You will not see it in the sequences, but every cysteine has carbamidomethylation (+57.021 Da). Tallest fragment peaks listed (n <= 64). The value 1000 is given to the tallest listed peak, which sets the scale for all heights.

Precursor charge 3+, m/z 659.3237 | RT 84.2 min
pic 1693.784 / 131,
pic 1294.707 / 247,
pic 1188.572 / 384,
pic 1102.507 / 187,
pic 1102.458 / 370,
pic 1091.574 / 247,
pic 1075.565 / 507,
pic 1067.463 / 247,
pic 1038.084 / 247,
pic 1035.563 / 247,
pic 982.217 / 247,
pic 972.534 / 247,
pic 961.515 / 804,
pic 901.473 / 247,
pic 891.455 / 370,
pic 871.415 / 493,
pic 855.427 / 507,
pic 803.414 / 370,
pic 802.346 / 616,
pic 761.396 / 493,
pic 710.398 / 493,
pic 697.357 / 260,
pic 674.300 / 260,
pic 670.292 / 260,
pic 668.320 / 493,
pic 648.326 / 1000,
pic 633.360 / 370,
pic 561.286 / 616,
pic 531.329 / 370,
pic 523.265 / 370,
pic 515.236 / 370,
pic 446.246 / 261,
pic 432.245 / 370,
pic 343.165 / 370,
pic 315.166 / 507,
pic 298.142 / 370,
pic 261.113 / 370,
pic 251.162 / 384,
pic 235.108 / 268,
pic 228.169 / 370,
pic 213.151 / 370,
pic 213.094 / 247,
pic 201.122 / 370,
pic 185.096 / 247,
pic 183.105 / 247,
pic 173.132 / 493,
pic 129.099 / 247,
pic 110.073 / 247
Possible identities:
* MQAELDNVNSLLSEVEGK (probable)
Formula: C82H138N22O32S
Calculated monoisotopic mass: 1974.9568 Da
Explained intensity: 29%
Cleavages seen: 7 of 17
Order taken from the database: M1-N7, S10-L11, V15-K18
Ions assigned: [(315.166, "y3-H2O"), (432.245, "y4"), (561.286, "y5"), (648.326, "y6"), (670.292, "b6-H2O"), (761.396, "y7"), (802.346, "b7"), (961.515, "y9"), (1075.565, "y10")]

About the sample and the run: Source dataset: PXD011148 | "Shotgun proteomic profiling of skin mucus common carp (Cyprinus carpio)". Sample from Cyprinus carpio. The proteins were cleaved with trypsin. Instrument of acquisition: TripleTOF 5600.